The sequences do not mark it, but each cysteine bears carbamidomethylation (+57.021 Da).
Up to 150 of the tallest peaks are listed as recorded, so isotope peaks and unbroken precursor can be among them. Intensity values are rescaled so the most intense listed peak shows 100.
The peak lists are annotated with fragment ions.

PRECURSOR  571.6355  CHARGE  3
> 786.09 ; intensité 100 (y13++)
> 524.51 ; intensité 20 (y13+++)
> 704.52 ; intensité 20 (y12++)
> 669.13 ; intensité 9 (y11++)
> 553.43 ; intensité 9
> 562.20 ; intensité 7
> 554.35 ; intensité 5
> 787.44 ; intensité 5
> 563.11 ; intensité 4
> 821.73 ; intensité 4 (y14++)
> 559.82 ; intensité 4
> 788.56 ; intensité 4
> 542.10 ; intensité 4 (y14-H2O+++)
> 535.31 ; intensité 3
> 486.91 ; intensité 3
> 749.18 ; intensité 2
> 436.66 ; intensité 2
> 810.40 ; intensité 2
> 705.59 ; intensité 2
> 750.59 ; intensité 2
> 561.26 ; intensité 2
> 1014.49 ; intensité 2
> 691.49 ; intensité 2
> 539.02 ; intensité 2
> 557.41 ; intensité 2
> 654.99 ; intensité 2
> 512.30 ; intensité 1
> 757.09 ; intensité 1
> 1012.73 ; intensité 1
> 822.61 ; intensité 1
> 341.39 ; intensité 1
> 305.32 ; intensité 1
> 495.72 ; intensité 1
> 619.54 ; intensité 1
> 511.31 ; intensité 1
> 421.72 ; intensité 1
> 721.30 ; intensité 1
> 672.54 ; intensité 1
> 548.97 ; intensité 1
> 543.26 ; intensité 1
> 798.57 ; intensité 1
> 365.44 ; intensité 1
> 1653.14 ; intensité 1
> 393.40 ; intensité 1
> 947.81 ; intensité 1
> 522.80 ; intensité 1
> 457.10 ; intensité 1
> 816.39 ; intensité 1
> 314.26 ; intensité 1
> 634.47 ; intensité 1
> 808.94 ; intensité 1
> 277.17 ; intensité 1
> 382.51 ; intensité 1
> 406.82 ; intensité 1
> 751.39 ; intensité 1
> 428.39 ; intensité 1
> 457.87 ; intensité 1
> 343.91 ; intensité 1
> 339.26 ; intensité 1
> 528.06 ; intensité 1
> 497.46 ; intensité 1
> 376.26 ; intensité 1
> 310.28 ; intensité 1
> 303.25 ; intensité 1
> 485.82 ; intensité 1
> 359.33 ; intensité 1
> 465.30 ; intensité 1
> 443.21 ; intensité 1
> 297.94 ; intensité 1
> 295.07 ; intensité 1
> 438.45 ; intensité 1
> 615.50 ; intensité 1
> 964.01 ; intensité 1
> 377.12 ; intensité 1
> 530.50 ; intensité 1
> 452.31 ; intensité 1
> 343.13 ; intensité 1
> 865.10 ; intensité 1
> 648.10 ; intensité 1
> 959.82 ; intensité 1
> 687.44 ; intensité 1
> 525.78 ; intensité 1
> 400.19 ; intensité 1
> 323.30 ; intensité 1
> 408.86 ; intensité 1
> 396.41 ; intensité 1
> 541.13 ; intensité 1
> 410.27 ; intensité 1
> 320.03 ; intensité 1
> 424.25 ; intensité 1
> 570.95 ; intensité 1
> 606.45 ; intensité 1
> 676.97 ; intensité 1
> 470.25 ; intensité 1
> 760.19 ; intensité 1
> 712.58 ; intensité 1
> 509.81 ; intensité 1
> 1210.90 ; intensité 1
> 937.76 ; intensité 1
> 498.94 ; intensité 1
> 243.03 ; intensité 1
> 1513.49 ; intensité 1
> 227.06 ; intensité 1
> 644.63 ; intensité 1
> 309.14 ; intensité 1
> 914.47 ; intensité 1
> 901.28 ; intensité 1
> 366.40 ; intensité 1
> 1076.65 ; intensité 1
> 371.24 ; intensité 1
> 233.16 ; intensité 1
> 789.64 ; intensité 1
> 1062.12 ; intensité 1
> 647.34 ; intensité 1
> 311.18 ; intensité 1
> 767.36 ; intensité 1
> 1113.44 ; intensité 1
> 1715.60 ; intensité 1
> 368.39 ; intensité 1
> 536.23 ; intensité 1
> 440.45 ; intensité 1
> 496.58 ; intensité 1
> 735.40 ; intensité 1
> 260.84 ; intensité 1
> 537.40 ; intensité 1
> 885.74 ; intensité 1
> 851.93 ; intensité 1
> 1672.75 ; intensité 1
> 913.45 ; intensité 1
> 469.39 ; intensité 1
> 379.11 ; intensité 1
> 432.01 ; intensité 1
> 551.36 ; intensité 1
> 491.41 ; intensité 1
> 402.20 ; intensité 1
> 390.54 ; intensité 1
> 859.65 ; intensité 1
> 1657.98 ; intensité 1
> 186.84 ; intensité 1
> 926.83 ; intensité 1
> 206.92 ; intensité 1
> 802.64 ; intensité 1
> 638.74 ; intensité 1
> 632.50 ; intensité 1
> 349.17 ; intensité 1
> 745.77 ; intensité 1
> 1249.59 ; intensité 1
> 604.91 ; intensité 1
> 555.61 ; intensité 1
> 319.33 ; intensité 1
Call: AAYAEMLYILDPSKK
Posterior probability: 0.90
Alternative assignments: -
Theoretical neutral mass: 1711.8855 Da; Precursor mass error: -0.5 ppm; Share of listed intensity explained: 52%; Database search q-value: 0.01; Observed mass: 1711.885 Da

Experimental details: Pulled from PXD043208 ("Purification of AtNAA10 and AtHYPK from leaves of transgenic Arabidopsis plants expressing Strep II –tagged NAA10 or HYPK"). Species sampled: Arabidopsis thaliana. Experimental condition: material: leaf; time: 6 weeks after germination; medium: soil, short-day; extract: Strep-Tactin XT affinity pull-down eluate. The digesting enzyme was trypsin. Spectra were acquired by CID fragmentation; the instrument was Q Exactive HF. Fragment tolerance: 0.5 m/z.